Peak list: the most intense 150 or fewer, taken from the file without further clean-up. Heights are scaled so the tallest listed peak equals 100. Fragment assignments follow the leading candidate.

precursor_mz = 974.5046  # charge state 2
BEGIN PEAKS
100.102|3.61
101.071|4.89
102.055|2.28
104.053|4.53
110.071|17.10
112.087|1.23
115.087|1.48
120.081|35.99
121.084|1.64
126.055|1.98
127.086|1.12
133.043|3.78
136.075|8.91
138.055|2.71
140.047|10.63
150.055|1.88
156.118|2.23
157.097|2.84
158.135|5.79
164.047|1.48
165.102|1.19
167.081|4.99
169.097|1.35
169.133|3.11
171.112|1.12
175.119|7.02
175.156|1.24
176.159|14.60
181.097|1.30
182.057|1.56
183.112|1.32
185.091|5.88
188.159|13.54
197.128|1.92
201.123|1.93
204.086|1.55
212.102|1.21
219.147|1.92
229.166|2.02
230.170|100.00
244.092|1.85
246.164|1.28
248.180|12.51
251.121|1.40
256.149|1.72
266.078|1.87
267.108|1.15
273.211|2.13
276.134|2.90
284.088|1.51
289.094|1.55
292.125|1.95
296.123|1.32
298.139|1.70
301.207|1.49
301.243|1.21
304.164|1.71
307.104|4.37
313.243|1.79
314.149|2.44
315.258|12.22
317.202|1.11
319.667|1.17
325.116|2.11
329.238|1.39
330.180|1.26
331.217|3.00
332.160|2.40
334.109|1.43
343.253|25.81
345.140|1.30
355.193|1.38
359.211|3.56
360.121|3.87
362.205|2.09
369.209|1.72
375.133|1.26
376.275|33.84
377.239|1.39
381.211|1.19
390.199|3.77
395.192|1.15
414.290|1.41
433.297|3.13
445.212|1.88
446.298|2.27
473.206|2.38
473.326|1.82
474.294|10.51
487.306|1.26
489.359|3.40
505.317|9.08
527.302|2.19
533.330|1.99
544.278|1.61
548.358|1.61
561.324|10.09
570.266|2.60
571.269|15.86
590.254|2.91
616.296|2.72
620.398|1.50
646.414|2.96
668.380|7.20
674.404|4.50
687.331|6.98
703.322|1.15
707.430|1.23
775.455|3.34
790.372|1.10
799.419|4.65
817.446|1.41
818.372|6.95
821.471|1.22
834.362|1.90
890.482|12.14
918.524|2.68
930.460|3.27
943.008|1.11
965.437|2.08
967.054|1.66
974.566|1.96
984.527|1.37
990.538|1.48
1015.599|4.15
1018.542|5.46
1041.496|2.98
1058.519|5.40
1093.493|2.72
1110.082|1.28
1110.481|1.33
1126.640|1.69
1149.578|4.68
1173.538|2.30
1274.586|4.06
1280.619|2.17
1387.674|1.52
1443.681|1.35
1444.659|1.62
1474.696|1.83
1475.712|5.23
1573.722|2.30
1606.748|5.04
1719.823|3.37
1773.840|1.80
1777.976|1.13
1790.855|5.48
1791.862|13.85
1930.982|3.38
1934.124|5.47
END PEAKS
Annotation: 376.275 (y1), 505.317 (y2), 668.380 (y3), 799.419 (y4), 930.460 (y5), 1058.519 (y6), 1173.538 (y7), 1274.586 (y8), 1387.674 (y9), 1474.696 (y10), 343.253 (b1), 474.294 (b2), 561.324 (b3), 674.404 (b4), 775.455 (b5), 890.482 (b6), 1018.542 (b7), 1149.578 (b8), 1280.619 (b9), 1443.681 (b10), 487.306 (y2-H2O), 1041.496 (y6-NH3), 315.258 (a1), 446.298 (a2), 533.330 (a3), 646.414 (a4), 314.149 (MSL-H2O internal), 332.160 (MSL internal), 345.140 (TDQ internal), 375.133 (DQM internal), 101.071 (imm(Q)), 102.055 (imm(E)), 104.053 (imm(M)), 136.075 (imm(Y)), 230.170 (intact tag)
Plausible peptides: {"[+229.1629]-LMSLTDQMMYEK[+229.1629]": "very high, 99%"}
Modified residues: a TMT 6/10/11-plex tag on the N-terminus and a TMT 6/10/11-plex tag on K12; Formula: C79[13C]8H144N16[15N]2O25S3; Calculated mass: 1946.9921 Da; Precursor error: +1.3 ppm; Intensity explained: 44%; Bonds covered: 11 of 11; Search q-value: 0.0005; Observed mass: 1946.995 Da; Order not fixed by the main ion series: none

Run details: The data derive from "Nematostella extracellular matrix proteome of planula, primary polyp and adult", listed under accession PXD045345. Organism: Nematostella vectensis. Recorded for this sample: material: decellularized mesoglea (extracellular matrix). For digestion, trypsin was used. The experiment used Q Exactive as its mass spectrometer.